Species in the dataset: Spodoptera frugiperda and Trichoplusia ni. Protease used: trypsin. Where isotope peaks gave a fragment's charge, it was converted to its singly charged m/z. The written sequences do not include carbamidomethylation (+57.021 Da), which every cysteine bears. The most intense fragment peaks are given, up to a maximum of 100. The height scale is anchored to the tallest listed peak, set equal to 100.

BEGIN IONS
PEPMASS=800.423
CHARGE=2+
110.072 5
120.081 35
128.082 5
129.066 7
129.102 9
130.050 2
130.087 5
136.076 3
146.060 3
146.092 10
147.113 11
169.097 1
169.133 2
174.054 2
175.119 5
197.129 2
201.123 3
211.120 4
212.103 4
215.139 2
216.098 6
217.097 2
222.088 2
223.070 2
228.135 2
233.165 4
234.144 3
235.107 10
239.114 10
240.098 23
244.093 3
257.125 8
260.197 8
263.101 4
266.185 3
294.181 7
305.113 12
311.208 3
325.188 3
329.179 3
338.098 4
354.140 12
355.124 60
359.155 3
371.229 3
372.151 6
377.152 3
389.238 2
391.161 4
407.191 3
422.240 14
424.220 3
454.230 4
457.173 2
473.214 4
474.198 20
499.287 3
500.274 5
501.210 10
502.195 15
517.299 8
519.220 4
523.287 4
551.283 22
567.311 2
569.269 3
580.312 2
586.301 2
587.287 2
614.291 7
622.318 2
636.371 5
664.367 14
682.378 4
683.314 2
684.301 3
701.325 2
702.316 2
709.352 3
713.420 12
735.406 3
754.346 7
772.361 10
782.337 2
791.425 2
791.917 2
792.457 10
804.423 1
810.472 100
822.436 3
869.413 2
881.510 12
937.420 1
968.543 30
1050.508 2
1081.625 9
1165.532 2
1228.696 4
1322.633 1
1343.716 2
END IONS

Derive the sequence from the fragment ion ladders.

The precursor, m/z 800.423 with charge state 2+, has neutral mass 1598.831 Da.

y series, C-terminal residue first, counted from water plus a proton (19.018):
y1 147.113: +128.095 = K
y2 260.197: +113.084 = L/I
y3 389.238: +129.041 = E
y4 517.299: +128.061 = Q
y6 713.420: +196.121 = a gap, perhaps P + V
y7 810.472: +97.052 = P
y8 881.510: +71.038 = A
y9 968.543: +87.033 = S
y10 1081.625: +113.082 = L/I
y11 1228.696: +147.071 = F
y12 1343.716: +115.020 = D
Spacing between the final y ion and MH+: 256.12 = perhaps Q + Q

We read the b series from the N-terminus, starting from a proton (1.007):
b2 257.125: +256.118 = perhaps Q + Q
b3 372.151: +115.026 = D
b4 519.220: +147.069 = F

What the steps support is (256.118 Da)DFLSAP(196.121 Da)QELK; they leave the rest open. Leu and Ile weigh the same, so both are written L.

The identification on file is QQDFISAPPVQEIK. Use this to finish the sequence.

QQ weighs 256.117, for the gap of 256.118.
PV weighs 196.121, for the gap of 196.121.
The whole peptide comes to 1598.830 Da, against 1598.831 measured.

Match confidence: 99%
Matched peaks: 810.472 -> y(7), 355.124 -> b(3)-NH3, 120.081 -> F immonium, 968.543 -> y(9), 240.098 -> b(2)-NH3, 551.283 -> int. PPVQE, 502.195 -> b(4)-NH3, 664.367 -> int. PPVQEI, 422.240 -> int. PPVQ, 354.140 -> b(3)-H2O, 881.510 -> y(8), 713.420 -> y(6), 147.113 -> y(1), 501.210 -> b(4)-H2O, 235.107 -> int. DF-CO, 792.457 -> y(7)-H2O, 772.361 -> b(7)-H2O, 239.114 -> b(2)-H2O, 1081.625 -> y(10), 129.102 -> y(1)-H2O, 517.299 -> y(4), 260.197 -> y(2), 257.125 -> b(2), 294.181 -> int. PPV, 614.291 -> b(5)-H2O, 216.098 -> int. QD-CO, 372.151 -> b(3), 500.274 -> y(4)-NH3, 130.087 -> y(1)-NH3, 263.101 -> int. DF, 454.230 -> int. PVQE, 519.220 -> b(4), 391.161 -> int. QDF, 1228.696 -> y(11), 371.229 -> y(3)-H2O, 201.123 -> int. IS, 244.093 -> int. QD, 499.287 -> y(4)-H2O, 325.188 -> int. PVQ, 389.238 -> y(3), 701.325 -> b(6)-H2O, 1343.716 -> y(12), 791.917 -> parent-NH3 2+, 228.135 -> int. VQ, 791.425 -> parent-H2O 2+, 869.413 -> b(8)-H2O, 702.316 -> b(6)-NH3, 567.311 -> int. PVQEI, 169.133 -> int. PV-CO, 197.129 -> int. PV, 169.097 -> int. AP, 1322.633 -> b(12)-H2O